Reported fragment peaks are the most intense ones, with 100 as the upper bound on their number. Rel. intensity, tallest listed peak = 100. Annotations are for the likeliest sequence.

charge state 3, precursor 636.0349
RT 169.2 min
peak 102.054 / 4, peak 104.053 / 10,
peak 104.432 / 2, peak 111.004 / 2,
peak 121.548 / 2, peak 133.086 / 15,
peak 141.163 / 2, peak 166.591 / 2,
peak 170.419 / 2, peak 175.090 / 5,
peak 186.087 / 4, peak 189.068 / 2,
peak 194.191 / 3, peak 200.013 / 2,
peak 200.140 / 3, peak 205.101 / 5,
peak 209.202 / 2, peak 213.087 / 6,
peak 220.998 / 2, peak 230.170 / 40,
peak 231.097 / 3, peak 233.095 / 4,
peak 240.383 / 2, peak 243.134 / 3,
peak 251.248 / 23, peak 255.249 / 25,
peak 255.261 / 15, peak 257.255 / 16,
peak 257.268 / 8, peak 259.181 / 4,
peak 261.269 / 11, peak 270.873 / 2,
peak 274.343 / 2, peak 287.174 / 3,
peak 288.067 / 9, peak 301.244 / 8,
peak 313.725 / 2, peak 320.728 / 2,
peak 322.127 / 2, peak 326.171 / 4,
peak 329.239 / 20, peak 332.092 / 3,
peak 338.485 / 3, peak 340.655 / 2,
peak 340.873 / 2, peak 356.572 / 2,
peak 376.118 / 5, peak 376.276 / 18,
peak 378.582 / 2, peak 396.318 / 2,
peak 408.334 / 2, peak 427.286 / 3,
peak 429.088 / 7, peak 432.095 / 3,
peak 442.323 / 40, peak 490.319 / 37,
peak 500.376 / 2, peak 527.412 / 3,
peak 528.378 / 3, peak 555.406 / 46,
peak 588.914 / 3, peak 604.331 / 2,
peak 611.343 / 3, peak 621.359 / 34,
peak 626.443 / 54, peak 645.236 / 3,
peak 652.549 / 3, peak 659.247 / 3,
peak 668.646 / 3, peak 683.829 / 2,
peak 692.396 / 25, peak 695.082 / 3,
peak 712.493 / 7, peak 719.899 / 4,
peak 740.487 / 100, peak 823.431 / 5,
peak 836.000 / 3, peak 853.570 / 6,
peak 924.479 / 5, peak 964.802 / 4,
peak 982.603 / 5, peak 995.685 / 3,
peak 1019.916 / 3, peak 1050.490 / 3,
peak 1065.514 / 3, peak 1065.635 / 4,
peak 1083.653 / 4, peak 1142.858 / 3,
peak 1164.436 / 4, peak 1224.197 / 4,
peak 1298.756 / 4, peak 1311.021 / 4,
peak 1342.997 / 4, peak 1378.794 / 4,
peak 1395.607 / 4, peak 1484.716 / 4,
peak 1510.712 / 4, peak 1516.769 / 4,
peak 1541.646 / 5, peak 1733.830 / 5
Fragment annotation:
740.487,b5
626.443,b4
555.406,b3
442.323,b2
230.170,tag ion
490.319,y2
621.359,y3
692.396,y4
329.239,b1
376.276,y1
104.053,immonium M
301.244,a1
712.493,a5
853.570,b6
213.087,internal ET-H2O
823.431,y5
924.479,y6
205.101,internal TM-CO
1083.653,b8
186.087,internal AN
233.095,internal TM
102.054,immonium E
243.134,internal LE
527.412,a3
231.097,internal ET
604.331,y3-NH3
Peptide call: [TMT6plex]-VILANLETMAMNK[TMT6plex] [high]
Explained intensity: 60% | Cleavages seen: 12 of 12 | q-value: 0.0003 | Observed mass: 1905.083 Da | Stretches of unproven order: none

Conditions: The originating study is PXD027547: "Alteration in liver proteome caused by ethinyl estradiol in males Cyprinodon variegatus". The sample was obtained from Cyprinodon variegatus. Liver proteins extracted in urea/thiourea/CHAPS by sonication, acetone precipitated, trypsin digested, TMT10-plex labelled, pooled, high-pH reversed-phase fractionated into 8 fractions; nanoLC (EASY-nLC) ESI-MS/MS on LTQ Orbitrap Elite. Recorded for this sample: run type: fraction series; material: liver; sex: male; TMT mix: 5 ethinyl estradiol 100 ng/L pools and 5 solvent control (DMSO) pools; time: 7 days exposure. Digest: trypsin. The mass spectrometer used for acquisition was LTQ Orbitrap Elite.